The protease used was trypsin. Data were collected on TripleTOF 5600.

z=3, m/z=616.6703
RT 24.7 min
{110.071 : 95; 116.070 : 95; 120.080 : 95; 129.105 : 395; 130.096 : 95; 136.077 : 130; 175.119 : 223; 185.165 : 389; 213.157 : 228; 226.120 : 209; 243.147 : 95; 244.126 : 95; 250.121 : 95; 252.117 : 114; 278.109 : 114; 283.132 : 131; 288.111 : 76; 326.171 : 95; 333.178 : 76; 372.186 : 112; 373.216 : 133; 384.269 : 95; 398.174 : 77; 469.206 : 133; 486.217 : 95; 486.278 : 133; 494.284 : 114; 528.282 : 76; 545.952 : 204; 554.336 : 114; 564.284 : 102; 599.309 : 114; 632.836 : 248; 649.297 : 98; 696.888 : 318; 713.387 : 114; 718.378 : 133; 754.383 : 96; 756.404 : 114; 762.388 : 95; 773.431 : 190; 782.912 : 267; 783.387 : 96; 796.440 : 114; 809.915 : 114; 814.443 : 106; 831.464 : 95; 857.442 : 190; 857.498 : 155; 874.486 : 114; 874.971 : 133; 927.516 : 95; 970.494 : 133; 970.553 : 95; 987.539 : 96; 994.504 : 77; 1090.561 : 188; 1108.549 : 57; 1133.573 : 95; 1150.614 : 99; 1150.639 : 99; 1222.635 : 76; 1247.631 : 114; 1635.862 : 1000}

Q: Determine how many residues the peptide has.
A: Its length is 16 residues.

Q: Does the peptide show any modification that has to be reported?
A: No, there is none to report.

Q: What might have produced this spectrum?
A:
* VLAGDKNYITAEELRR 0.99

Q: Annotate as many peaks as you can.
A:
136.08 → immonium Y
175.12 → y1
185.17 → a2
213.16 → b2
243.15 → KN internal
372.19 → AGDK internal
494.28 → y8++
528.28 → EELR internal
545.95 → y14+++
632.84 → y10++
696.89 → y11++
754.38 → y12++
756.40 → y6-NH3
773.43 → y6
782.91 → y13++
809.92 → y14-NH3++
857.44 → y7-NH3
874.49 → y7
874.97 → y15++
987.54 → y8
1133.57 → y9-NH3
1150.61 → y9
1247.63 → y10-NH3
1635.86 → y14